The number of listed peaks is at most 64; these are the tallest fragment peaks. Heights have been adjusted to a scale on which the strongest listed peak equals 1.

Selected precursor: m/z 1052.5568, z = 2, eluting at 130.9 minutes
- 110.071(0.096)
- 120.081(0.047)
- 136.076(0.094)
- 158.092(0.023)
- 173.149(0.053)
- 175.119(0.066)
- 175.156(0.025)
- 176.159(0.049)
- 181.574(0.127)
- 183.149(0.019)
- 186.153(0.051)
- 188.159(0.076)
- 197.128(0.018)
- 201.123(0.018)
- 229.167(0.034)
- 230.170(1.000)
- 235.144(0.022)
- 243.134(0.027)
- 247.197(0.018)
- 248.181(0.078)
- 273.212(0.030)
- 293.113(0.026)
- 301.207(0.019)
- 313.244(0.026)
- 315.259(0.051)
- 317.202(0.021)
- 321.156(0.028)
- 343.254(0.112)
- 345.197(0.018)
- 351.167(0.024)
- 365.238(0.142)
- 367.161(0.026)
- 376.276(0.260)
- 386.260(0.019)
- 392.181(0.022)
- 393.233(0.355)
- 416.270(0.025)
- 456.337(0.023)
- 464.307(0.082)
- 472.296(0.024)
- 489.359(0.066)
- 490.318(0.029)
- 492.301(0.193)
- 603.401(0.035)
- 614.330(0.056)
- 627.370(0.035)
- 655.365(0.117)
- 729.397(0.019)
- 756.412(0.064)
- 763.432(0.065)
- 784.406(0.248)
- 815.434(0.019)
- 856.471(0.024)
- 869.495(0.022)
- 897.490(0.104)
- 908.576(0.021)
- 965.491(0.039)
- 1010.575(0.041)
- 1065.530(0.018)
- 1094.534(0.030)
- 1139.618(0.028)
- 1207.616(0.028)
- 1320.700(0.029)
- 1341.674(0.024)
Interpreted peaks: 376.276: y1 +K(tmt), 489.359: y2 +L, 603.401: y3 +N, 763.432: y4 +C(cam), 965.491: y6 +SD, 1094.534: y7 +E, 1207.616: y8 +L, 1320.700: y9 +L, 393.233: b1 +(tmt)-Y, 492.301: b2 +V, 655.365: b3 +Y, 784.406: b4 +E, 897.490: b5 +L, 1010.575: b6 +L, 1139.618: b7 +E, 1341.674: b9 +SD, 365.238: a1, 464.307: a2, 627.370: a3, 756.412: a4, 869.495: a5, 243.134: int. EL, 293.113: int. YE, 392.181: int. VYE, 136.076: imm Y, 230.170: cleaved tag
Candidates: {"(tmt)-YVYELLESDC(cam)NLK(tmt)": "99%"}
Molecular formula: C89[13C]8H152N18[15N]2O29S
Precursor error: +1.3 ppm
Explained intensity: 69%
Backbone bonds with an ion: 11 of 12
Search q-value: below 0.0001
Precursor neutral mass: 2103.099 Da
Residues the ladder does not order: S8-D9

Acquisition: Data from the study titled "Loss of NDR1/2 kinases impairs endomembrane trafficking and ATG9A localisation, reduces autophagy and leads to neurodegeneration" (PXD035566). Species: Mus musculus. Enzyme: trypsin. Setup: Orbitrap Eclipse, HCD.